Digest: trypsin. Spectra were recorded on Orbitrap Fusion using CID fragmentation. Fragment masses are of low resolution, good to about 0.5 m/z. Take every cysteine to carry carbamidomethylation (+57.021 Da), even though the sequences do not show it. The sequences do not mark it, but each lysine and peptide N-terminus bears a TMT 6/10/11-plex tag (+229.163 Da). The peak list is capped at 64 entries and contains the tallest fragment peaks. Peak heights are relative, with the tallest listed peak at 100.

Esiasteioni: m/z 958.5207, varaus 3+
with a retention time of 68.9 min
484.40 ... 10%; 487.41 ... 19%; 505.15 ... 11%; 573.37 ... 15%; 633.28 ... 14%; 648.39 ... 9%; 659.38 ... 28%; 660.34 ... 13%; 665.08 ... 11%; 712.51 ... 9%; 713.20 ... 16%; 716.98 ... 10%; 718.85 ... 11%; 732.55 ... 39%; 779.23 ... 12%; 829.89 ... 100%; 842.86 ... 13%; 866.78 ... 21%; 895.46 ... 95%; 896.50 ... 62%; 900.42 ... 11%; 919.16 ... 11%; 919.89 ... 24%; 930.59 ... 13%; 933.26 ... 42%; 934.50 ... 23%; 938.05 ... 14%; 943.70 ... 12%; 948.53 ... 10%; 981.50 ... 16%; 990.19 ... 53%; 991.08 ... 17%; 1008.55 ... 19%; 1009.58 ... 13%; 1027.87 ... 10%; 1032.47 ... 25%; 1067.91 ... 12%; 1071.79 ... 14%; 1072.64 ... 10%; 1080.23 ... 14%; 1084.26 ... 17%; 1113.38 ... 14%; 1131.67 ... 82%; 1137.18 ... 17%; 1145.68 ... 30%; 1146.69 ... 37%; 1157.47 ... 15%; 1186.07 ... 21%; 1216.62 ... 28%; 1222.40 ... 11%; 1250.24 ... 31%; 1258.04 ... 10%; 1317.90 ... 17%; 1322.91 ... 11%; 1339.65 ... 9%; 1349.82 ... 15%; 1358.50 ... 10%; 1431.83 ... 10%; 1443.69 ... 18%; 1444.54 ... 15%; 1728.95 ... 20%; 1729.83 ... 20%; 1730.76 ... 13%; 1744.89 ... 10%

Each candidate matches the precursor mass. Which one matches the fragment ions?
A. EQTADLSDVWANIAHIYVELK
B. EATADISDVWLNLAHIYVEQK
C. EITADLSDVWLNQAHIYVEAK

The answer is B. How many b and y ions does each candidate match? 4 for A, 22 for B and 3 for C.

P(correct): 99%
Annotated peaks:
y7 2+ 573.37
y3 633.28
b10 2+ 659.38
y4 732.55
y11 2+ 779.23
b13 2+ 829.89
y5 895.46
y5 M+1 896.50
b15 2+ 933.26
b16 2+ 990.19
y6 1008.55
y6 M+1 1009.58
b8 1032.47
b17 2+ 1071.79
b9 1131.67
y7 1145.68
b19 2+ 1186.07
y8 1216.62
y20 2+ 1258.04
y10 1443.69
y10 M+1 1444.54
b14 1728.95
b14 M+1 1729.83